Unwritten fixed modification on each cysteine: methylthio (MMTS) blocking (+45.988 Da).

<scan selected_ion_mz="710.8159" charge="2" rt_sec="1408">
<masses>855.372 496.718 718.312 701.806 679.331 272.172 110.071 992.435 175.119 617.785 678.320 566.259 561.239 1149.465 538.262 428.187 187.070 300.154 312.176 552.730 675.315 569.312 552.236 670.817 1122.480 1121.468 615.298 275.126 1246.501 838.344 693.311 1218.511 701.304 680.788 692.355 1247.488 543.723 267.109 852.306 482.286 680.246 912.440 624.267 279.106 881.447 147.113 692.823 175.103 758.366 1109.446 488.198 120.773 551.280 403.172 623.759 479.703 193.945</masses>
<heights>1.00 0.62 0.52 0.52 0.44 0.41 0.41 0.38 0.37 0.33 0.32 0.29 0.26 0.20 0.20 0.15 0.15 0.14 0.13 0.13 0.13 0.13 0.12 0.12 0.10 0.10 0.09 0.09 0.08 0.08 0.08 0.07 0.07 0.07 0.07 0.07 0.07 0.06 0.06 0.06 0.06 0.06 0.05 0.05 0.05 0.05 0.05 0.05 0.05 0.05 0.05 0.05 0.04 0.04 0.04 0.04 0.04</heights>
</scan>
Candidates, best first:
* GEIEHHCSGLHR (confidence 0.99)
Elemental formula: C57H89N21O18S2 | Calculated mass: 1419.6136 Da | Bond coverage: 9 of 11 | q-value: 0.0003 | From protein: Golgi apparatus protein 1 (Glg1, Q62638) | Position in protein: 438-449 | Organism: Rattus norvegicus | Precursor neutral mass: 1419.617 Da | Stretches of unproven order: G1-E2, G9-L10
Matched peaks:
  855.372 y7
  496.718 y8 2+
  718.312 y6
  701.806 parent-H2O 2+
  110.071 imm(H)
  992.435 y8
  175.119 y1
  617.785 y10 2+
  566.259 b5
  561.239 y9 2+
  538.262 a5
  428.187 y7 2+
  187.070 b2
  300.154 b3
  312.176 y2
  552.730 y9-NH3 2+
  569.312 y5
  552.236 y9-H2O 2+
  1122.480 y9 isotope
  1121.468 y9
  275.126 HH internal
  1246.501 b11
  838.344 y7-NH3
  1218.511 a11
  267.109 EH internal
  852.306 b7
  482.286 y4
  1109.446 b10
  488.198 y8-NH3 2+
  623.759 b11 2+

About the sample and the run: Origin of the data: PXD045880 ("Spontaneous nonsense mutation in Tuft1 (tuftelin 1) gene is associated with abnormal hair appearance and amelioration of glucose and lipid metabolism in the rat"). Sample species: Rattus norvegicus. Recorded for this sample: strain: BXH6 recombinant inbred; material: liver; genotype: wild type. The digesting enzyme was trypsin. Acquisition: HCD on Orbitrap Exploris 480.